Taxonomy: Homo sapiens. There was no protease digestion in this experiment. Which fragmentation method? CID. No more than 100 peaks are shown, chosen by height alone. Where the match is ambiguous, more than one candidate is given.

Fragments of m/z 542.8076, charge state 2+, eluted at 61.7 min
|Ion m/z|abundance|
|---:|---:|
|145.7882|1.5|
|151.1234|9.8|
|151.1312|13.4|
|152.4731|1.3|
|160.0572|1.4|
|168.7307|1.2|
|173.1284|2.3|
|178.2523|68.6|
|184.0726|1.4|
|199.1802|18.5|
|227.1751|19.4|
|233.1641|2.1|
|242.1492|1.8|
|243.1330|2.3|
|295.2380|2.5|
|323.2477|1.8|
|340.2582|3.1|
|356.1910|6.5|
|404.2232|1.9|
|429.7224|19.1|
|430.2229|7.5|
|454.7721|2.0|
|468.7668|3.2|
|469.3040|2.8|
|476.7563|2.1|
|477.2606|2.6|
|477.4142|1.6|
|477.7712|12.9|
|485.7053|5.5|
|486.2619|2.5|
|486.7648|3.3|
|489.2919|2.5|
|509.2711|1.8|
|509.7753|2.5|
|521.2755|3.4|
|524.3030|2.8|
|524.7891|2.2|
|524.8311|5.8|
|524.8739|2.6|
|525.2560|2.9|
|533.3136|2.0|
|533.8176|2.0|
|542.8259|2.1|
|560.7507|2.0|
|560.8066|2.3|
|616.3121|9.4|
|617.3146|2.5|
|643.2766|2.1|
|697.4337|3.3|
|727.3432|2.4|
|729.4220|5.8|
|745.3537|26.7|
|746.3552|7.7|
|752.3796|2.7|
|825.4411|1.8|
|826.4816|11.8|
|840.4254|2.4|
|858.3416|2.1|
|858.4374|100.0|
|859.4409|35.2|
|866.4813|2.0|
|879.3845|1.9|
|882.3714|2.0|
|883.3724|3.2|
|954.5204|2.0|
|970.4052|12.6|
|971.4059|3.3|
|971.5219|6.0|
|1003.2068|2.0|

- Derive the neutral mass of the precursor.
  Evaluating 2 × (m/z − 1.00728) gives 1083.601 Da.

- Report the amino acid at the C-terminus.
  Leucine or isoleucine (L/I)

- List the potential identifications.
  ILLEM[Oxidation]IHSI
Probability: 99%
Competing matches: none found

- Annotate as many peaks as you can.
  356.1910 = y3, 616.3121 = y5, 745.3537 = y6, 858.4374 = y7, 429.7224 = y7^2, 971.5219 = y8, 486.2619 = y8^2, 227.1751 = b2, 340.2582 = b3, 469.3040 = b4, 729.4220 = b6, 866.4813 = b7, 477.2606 = b8^2, 727.3432 = y6-18, 840.4254 = y7-18, 199.1802 = a2, 243.1330 = internal LE, 430.2229 = y7^2 iso1, 617.3146 = y5 iso1, 746.3552 = y6 iso1, 859.4409 = y7 iso1

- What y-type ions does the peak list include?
  y3, y5, y6, y7 and y8.

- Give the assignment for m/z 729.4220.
  It is b6 at m/z 729.4220: the first 6 residues (ILLEMI), charge 1+.